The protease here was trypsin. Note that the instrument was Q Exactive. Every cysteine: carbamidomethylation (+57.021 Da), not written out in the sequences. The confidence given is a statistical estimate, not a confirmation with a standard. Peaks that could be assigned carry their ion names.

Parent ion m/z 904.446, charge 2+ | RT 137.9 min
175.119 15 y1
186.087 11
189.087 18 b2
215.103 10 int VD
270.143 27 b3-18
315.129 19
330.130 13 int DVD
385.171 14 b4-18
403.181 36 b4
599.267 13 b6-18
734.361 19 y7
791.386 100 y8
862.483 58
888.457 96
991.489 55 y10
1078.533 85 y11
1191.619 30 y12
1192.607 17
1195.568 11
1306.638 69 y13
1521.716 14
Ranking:
1. STVDVDLSSLGGGMNISR (prob. 99%)
Mods: none
Formula: C73H126N22O29S
Theoretical neutral mass: 1806.8782 Da
Intensity explained: 69%
Bond coverage: 9 of 17
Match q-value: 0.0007
Neutral mass: 1806.877 Da
Order not shown by the fragments: S1-T2, V3-D4, S9-L10, G12-S17